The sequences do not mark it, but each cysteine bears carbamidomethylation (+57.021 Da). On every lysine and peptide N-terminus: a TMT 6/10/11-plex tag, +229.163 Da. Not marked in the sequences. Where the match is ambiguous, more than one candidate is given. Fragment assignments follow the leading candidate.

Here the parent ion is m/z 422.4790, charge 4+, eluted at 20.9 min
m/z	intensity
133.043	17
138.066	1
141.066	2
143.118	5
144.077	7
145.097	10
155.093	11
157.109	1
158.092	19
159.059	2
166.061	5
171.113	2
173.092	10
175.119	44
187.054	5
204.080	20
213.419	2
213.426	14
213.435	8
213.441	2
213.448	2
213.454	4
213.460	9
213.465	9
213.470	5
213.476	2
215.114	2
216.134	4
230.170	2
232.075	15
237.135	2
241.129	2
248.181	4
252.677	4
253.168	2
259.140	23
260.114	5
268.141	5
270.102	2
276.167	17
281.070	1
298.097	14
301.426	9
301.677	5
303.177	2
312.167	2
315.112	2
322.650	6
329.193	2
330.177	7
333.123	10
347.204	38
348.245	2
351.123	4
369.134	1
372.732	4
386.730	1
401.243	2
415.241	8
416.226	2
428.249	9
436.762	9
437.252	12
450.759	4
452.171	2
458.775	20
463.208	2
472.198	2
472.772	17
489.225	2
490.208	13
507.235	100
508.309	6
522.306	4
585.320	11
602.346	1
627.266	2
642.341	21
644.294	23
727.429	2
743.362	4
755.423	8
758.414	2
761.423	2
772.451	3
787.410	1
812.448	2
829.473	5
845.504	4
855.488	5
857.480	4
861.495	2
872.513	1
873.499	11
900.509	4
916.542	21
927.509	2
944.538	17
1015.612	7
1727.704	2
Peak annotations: 133.043 -> C(cam) immonium, 143.118 -> int. GL-CO, 145.097 -> int. TA-CO, 157.109 -> y1-H2O, 158.092 -> y1-NH3, 171.113 -> int. GL, 173.092 -> int. TA, 175.119 -> y1, 204.080 -> int. CA-CO, 230.170 -> whole tag, 232.075 -> int. CA, 237.135 -> int. VH, 259.140 -> y2-NH3, 270.102 -> int. HC-CO, 276.167 -> y2, 298.097 -> int. HC, 301.677 -> b3++, 315.112 -> int. CAT-H2O, 322.650 -> y5++, 329.193 -> y3-H2O, 330.177 -> y3-NH3, 333.123 -> int. CAT, 347.204 -> y3, 369.134 -> int. HCA, 386.730 -> b5++, 428.249 -> b6-H2O++, 437.252 -> b6++, 472.772 -> b7++, 489.225 -> y4-H2O, 490.208 -> y4-NH3, 507.235 -> y4, 522.306 -> b8++, 585.320 -> b3-NH3, 602.346 -> b3, 627.266 -> y5-NH3, 642.341 -> b4-NH3, 644.294 -> y5, 743.362 -> y6, 755.423 -> b5-NH3, 772.451 -> b5, 845.504 -> a6, 855.488 -> b6-H2O, 873.499 -> b6, 916.542 -> a7, 927.509 -> b7-NH3, 944.538 -> b7
Rank 1: TRDGLTAVHCATR - 99%
Elemental formula: C66[13C]4H120N23[15N]O22S
Backbone bonds with an ion: 9 of 12
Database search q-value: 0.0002
Protein: SH3 and multiple ankyrin repeat domains protein 3 (Shank3, Q4ACU6)
Precursor neutral mass: 1685.887 Da
Residues the ladder does not order: T1-D3, G4-L5

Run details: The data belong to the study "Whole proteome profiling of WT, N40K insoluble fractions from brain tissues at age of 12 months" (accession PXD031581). In terms of species, the sample is from Mus musculus. Sample conditions: run type: fraction series; material: hippocampus; time: 12 months of age; extract: RIPA-insoluble fraction (8 M urea, 2% SDS); tmt mix: wild type and N40K transgenic; fraction: 36. For digestion, trypsin was used. Run on Q Exactive HF, fragmented with HCD.